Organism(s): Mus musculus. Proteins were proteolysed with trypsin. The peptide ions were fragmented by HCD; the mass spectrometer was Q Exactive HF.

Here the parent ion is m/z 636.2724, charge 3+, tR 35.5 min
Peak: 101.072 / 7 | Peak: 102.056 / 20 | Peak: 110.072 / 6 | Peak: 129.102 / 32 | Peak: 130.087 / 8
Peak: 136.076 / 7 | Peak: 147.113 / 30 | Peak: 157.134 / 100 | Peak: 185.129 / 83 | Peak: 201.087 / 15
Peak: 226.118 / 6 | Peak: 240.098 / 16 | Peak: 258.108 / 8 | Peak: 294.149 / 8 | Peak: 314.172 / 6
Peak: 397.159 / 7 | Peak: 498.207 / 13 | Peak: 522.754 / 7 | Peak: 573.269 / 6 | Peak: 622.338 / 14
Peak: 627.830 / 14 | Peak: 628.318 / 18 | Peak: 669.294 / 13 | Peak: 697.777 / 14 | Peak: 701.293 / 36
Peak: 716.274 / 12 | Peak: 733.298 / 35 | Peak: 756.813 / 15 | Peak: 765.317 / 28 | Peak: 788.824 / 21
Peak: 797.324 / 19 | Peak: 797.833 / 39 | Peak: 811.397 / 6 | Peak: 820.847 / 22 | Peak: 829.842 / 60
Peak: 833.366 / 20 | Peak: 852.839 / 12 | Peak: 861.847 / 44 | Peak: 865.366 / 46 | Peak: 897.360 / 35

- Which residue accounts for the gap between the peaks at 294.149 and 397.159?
  Between the peaks lies a gap of 103.010, matching cysteine (C), for which the residue mass is 103.009.

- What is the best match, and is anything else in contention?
  LAEQAERYDDM(ox)ATCM(ox)K (prob. 99%)

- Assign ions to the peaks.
  101.072 is imm. Q | 102.056 is imm. E | 129.102 is y1-18 | 130.087 is y1-17 | 136.076 is imm. Y | 147.113 is y1 | 157.134 is a2 | 185.129 is b2 | 201.087 is int AE | 240.098 is int EQ-18 | 258.108 is int EQ | 294.149 is y2 | 314.172 is b3 | 397.159 is y3 | 498.207 is y4 | 697.777 is y11^2+ | 701.293 is y12-64^2+ | 716.274 is y6 | 733.298 is y12^2+ | 797.324 is y13^2+ | 829.842 is y14-64^2+ | 852.839 is y14-18^2+ | 861.847 is y14^2+ | 865.366 is y15-64^2+ | 897.360 is y15^2+

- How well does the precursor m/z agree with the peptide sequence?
  The calculated m/z is 636.2708, so the error is +2.5 ppm.